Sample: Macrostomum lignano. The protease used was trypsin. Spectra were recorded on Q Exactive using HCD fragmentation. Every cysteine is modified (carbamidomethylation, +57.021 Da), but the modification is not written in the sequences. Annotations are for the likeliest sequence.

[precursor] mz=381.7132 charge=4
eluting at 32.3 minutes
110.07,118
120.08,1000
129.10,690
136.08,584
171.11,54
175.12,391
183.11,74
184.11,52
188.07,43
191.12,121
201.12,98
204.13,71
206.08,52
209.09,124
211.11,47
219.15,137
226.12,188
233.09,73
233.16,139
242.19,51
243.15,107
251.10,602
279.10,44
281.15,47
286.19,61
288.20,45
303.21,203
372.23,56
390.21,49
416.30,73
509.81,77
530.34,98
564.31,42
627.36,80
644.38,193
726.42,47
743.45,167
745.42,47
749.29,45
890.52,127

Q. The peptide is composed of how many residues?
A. Number of residues: 12.

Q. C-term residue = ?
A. Arginine, i.e. R.

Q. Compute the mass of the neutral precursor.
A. 1522.824 Da; that is (m/z − 1.00728) times 4.

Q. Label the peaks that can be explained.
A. 120.08 -> imm(F) | 251.10 -> int DY-CO | 136.08 -> imm(Y) | 175.12 -> y1 | 303.21 -> y2 | 644.38 -> y5 | 743.45 -> y6 | 890.52 -> y7 | 243.15 -> int NK | 530.34 -> y4 | 201.12 -> a2 | 627.36 -> y5-NH3 | 509.81 -> y8++ | 416.30 -> y3 | 286.19 -> y2-NH3 | 372.23 -> y6++ | 242.19 -> int IK | 390.21 -> int NKF | 726.42 -> y6-NH3 | 211.11 -> b2-H2O | 279.10 -> int DY

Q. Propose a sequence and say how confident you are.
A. LDYNKFVNNIKR
Probability: 0.99

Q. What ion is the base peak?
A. You are looking at imm(F) at m/z 120.08, which corresponds to the immonium ion of phenylalanine.

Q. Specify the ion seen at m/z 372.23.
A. The signal at m/z 372.23 corresponds to y6++, namely the last 6 residues (VNNIKR), charge 2+.

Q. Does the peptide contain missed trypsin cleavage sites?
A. 2 found, after K5 and K11.

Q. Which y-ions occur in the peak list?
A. y1, y2, y3, y4, y5, y6, y7 and y8.